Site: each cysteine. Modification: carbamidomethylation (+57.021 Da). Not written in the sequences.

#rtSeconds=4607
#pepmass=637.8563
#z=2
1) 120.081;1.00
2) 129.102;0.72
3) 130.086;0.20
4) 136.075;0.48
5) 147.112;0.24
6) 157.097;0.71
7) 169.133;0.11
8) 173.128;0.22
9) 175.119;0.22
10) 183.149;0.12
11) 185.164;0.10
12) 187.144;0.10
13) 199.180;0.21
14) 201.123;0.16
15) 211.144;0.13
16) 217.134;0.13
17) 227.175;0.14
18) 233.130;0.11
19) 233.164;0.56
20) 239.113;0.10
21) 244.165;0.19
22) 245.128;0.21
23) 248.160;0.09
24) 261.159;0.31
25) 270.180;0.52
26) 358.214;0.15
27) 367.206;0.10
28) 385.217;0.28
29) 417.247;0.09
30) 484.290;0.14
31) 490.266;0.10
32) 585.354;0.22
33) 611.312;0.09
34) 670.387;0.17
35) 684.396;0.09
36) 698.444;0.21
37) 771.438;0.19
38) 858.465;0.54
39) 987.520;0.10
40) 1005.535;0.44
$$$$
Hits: {"[Carbamyl]-LLFSTSVVHTK": "99%"}
Elemental formula: C58H95N15O17
Calculated monoisotopic mass: 1273.7030 Da
Intensity explained: 65%
Bonds covered: 9 of 10
From protein: E3 ubiquitin-protein ligase RNF10 (RNF10, Q8N5U6)
Protein positions: 801-811
Protein's organism: Homo sapiens
Stretches of unproven order: S6-V7
Labelled peaks: 120.081 = F immonium, 129.102 = a1, 130.086 = y1-NH3, 147.112 = y1, 157.097 = b1, 233.164 = internal LF-CO, 239.113 = internal HT, 248.160 = y2, 261.159 = internal LF, 270.180 = b2, 367.206 = y3-H2O, 385.217 = y3, 417.247 = b3, 484.290 = y4, 670.387 = y6, 771.438 = y7, 858.465 = y8, 987.520 = y9-H2O, 1005.535 = y9

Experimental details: The sample originates from Homo sapiens. Experimental condition: run type: fraction series; strain: HEK293; material: cells; dose: 1 mg peptide; fraction: 06. Protease: trypsin. Peptide fragmentation: HCD.